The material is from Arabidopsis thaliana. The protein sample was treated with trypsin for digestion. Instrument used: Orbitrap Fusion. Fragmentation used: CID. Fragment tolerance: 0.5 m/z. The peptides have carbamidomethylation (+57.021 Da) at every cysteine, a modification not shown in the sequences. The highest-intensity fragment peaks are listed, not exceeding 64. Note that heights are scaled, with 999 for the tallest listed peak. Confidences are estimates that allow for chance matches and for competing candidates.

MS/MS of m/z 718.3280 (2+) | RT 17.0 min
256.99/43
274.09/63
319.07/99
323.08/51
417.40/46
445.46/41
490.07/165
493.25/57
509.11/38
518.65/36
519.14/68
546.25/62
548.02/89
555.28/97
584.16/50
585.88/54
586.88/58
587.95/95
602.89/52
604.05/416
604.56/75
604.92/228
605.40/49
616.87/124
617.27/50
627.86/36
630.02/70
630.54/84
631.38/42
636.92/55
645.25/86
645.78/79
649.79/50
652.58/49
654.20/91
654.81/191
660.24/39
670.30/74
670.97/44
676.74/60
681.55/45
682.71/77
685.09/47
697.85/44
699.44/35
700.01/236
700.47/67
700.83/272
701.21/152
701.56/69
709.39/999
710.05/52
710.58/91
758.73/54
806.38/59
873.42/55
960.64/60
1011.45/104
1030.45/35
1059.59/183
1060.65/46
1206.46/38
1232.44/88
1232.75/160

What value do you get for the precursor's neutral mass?
The m/z less the proton mass (1.00728), all multiplied by 2, is 1434.641 Da.

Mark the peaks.
  319.07 y3+
  493.25 y5+
  604.05 y11++
  616.87 b12++
  630.54 y6+
  631.38 y6+ isotope
  660.24 b7-H2O+
  709.39 precursor-H2O++
  806.38 b8+
  873.42 y8+
  1030.45 b10+
  1059.59 y10+
  1060.65 y10+ isotope
  1232.75 b12+

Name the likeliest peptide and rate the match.
GATFGEDKHSSDGK [99%]